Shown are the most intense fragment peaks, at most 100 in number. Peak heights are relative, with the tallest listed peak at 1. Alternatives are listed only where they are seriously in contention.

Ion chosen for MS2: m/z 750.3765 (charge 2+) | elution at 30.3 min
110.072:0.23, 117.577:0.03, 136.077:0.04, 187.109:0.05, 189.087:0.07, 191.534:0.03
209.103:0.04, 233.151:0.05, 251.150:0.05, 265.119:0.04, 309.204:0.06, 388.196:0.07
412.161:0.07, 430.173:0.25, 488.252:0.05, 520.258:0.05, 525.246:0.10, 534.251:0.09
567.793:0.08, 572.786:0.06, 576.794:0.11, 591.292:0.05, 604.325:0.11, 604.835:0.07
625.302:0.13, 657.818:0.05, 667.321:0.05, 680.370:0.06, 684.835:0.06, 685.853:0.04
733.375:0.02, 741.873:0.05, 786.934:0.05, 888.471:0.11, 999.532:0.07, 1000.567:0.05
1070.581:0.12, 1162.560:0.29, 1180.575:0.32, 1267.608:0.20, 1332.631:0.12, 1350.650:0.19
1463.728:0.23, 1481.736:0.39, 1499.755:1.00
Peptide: EYHAKATEHLSTL 0.99
Mods: none
Molecular formula: C66H102N18O22
Theoretical neutral mass: 1498.7416 Da
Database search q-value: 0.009
Neutral mass: 1498.738 Da
Order not fixed by the main ion series: K5-H9
Peaks accounted for: 110.072 H immonium, 136.077 Y immonium, 189.087 internal ST, 209.103 internal HA, 233.151 y2, 251.150 internal HL, 265.119 a2, 412.161 b3-H2O, 430.173 b3, 525.246 b9-H2O++, 534.251 b9++, 604.325 y11++, 625.302 b11-H2O++, 684.835 b12++, 685.853 y12++, 741.873 p-NH3++, 999.532 y9, 1070.581 y10, 1162.560 b10-H2O, 1180.575 b10, 1267.608 b11, 1350.650 b12-H2O, 1499.755 p

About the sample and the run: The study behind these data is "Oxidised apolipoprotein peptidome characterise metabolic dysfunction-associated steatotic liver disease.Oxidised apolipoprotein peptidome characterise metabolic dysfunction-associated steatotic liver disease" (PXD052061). The sample was taken from Homo sapiens. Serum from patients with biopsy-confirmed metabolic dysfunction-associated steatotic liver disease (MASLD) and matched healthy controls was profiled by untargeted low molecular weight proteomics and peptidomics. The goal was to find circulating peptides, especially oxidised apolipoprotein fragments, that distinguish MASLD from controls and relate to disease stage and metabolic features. Serum extracted with two acetonitrile-based methods (low molecular weight proteomics with trypsin digestion; endogenous peptidomics); untargeted LC-MS/MS on Q Exactive, label free, analysed with PEAKS. Proteolytic digestion was not part of the sample preparation. Instrument = Q Exactive.